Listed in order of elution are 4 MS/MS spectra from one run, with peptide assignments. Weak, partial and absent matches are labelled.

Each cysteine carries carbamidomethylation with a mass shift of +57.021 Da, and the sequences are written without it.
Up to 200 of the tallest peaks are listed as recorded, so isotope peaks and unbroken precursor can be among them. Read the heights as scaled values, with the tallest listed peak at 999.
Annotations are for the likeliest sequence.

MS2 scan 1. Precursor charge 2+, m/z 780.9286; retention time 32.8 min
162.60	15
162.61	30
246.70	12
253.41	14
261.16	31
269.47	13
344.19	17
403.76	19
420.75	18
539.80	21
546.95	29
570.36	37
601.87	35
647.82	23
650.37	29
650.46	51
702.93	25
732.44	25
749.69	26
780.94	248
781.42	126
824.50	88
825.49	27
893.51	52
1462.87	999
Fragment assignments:
261.16  y2 +NK
570.36  y5 +PLV
824.50  b7
893.51  b8-H3PO4
601.87  b11-H3PO4++
Possible sequences:
#1 SIERPLKS(+79.97)PLVNK (confidence 90%)

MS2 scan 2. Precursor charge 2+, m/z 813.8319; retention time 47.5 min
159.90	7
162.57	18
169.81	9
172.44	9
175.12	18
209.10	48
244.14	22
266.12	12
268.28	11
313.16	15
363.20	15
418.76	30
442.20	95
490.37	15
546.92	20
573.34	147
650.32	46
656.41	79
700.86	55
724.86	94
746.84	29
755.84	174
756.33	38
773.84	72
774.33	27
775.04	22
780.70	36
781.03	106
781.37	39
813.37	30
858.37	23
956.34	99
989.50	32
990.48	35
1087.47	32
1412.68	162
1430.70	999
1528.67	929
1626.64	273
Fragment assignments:
175.12  y1 +R
363.20  y3 +ST
573.34  y5 +PI
1087.47  y9
244.14  b2 +RS
989.50  y9-H3PO4
313.16  b3-H3PO4
442.20  b4-H3PO4
956.34  b8-H3PO4
1626.64  parent
Possible sequences:
#1 RSS(+79.97)EPSYS(+79.97)PISTR (confidence 75%)
#2 RSS(+79.97)EPS(+79.97)YSPISTR (confidence 5%)
#3 RS(+79.97)SEPSYS(+79.97)PISTR (confidence 5%)
Same sequence; the site is what is uncertain.

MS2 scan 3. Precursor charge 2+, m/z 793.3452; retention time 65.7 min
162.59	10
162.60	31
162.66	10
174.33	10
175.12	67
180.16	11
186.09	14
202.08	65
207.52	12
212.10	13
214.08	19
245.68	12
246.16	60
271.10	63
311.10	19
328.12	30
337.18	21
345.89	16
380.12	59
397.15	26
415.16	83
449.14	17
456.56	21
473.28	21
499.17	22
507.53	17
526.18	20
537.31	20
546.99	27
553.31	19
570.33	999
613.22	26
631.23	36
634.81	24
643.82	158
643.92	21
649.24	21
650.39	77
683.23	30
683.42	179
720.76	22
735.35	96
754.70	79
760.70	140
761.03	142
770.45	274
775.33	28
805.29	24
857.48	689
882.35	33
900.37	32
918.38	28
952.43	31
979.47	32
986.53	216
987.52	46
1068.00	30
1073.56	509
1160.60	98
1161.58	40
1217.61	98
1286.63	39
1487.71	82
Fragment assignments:
175.12  y1 +R
246.16  y2 +A
473.28  y4 +NL
570.33  y5 +P
683.42  y6 +L
770.45  y7 +S
857.48  y8 +S
986.53  y9 +E
1073.56  y10 +S
1160.60  y11 +S
1217.61  y12 +G
202.08  b2 +SN
553.31  y5-NH3
1286.63  y13-H3PO4
643.82  y13-H3PO4++
271.10  b3-H3PO4
328.12  b4-H3PO4
415.16  b5-H3PO4
631.23  b7-H3PO4
805.29  b9-H3PO4
918.38  b10-H3PO4
212.10  PN internal
Possible sequences:
#1 SNS(+79.97)GSSESSLPNLAR (confidence 99%)

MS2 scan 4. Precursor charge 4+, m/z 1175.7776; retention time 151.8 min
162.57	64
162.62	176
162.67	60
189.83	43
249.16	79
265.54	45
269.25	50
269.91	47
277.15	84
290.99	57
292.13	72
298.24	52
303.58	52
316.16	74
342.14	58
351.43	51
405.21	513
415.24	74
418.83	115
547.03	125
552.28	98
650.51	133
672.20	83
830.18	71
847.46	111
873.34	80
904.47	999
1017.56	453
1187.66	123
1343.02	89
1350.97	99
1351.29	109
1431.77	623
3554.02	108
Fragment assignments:
847.46  y8
904.47  y9 +G
1017.56  y10 +I
1187.66  y12 +AV
277.15  b2 +IY
405.21  b3 +Q
552.28  b4 +F
249.16  a2
292.13  YQ internal
316.16  PFA internal
415.24  PFAV internal
Possible sequences:
#1 IYQFPDCDS(+79.97)DEDEDFKQQDQELKDSIPFAVIGSNTVVEAK (confidence 30%)
#2 IYQFPDCDSDEDEDFKQQDQELKDS(+79.97)IPFAVIGSNTVVEAK (confidence 30%)
Same sequence; the site is what is uncertain.

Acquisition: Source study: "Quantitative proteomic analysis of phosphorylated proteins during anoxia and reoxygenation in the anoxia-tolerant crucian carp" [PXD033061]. Sample organism: Carassius carassius. Recorded for this sample: material: brain; extract: phosphopeptides (TiO2 enrichment). Digested with trypsin. The instrument in this experiment was Q Exactive.